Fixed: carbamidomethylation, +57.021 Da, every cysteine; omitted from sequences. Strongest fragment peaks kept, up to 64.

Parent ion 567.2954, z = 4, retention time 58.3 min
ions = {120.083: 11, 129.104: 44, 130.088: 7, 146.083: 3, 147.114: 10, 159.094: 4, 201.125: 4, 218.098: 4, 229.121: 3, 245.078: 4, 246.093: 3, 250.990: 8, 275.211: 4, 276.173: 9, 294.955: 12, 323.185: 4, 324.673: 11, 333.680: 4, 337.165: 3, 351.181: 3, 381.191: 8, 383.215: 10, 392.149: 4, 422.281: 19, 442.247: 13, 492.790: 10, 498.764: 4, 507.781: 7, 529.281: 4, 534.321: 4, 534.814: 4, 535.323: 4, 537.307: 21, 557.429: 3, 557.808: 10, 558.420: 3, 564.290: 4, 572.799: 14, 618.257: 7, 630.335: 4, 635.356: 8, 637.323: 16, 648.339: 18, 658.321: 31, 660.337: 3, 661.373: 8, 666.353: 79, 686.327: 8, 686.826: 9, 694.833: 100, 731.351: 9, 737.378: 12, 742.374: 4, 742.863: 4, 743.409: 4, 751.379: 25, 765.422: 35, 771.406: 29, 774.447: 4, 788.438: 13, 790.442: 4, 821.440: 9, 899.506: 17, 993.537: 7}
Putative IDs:
  GRLDSELKNMEDLVEDFKK [99%]
PTMs: none; Intensity explained: 78%; Taxon: Homo sapiens
Assigned peaks:
imm. F 120.083
y1-H2O 129.104
y1-NH3 130.088
y1 147.114
internal LD-CO 201.125
internal NM-CO 218.098
internal LD 229.121
internal ED 245.078
internal NM 246.093
y2 275.211
internal FK 276.173
y5-H2O^2 324.673
y5^2 333.680
y6^2 383.215
internal EDF 392.149
y3 422.281
b4 442.247
b9-NH3^2 498.764
b5 529.281
y4 537.307
b10-NH3^2 564.290
b10^2 572.799
b11^2 637.323
y5-H2O 648.339
b6 658.321
y5 666.353
b12-NH3^2 686.327
b12-NH3^2+i 686.826
b12^2 694.833
b13-H2O^2 742.374
b13-NH3^2 742.863
a7 743.409
b13^2 751.379
y6 765.422
b7 771.406
b8 899.506
y8 993.537

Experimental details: The biological source of the sample is Homo sapiens. Peptides were produced with trypsin as the protease. Fragmented by HCD.